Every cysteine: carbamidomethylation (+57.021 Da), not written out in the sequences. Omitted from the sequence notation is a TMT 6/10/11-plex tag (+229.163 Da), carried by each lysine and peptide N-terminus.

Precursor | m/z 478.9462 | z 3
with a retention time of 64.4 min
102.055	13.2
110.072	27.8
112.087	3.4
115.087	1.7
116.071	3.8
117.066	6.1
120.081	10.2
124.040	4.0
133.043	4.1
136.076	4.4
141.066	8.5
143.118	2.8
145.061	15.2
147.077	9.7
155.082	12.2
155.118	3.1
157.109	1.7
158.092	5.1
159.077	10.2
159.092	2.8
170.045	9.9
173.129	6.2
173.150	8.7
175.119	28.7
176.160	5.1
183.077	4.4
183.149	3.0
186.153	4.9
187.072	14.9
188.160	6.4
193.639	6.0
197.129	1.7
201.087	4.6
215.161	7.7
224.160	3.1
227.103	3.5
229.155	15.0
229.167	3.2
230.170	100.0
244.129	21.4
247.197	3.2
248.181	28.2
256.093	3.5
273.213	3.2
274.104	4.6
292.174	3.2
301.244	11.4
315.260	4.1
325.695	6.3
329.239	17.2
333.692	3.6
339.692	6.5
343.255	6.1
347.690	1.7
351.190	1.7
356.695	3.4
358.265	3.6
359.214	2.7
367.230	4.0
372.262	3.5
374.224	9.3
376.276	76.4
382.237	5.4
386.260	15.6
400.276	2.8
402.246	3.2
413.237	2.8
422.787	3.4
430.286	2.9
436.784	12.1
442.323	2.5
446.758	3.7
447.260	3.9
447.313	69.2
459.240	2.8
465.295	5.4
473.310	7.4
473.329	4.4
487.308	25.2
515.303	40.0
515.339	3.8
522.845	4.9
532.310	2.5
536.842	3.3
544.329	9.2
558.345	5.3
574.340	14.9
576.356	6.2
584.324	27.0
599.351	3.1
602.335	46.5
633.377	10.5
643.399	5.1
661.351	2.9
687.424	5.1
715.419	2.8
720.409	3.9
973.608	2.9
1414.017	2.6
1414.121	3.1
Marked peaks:
102.055,E immonium
224.160,y2²⁺
230.170,whole tag
256.093,internal GES-H2O
274.104,internal GES
301.244,a1
329.239,b1
358.265,a2
376.276,y1
386.260,b2
430.286,y2-NH3
447.313,y2
487.308,a3
515.303,b3
558.345,y3-H2O
574.340,a4
576.356,y3
584.324,b4-H2O
602.335,b4
633.377,y4
687.424,a5
715.419,b5
720.409,y5
Candidate: VGESISGEAK
Conf.: high
PTMs: only the fixed ones; Elemental formula: C56[13C]8H109N13[15N]2O21; Precursor mass error: +2.5 ppm; Matched intensity: 51%; Bonds covered: 9 of 9; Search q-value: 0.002; Neutral mass: 1433.817 Da; Order not fixed by the main ion series: none

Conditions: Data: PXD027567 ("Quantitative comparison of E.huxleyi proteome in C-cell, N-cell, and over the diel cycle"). Biological source: Emiliania huxleyi. Enzyme: trypsin. Spectra were recorded on Q Exactive HF using HCD fragmentation.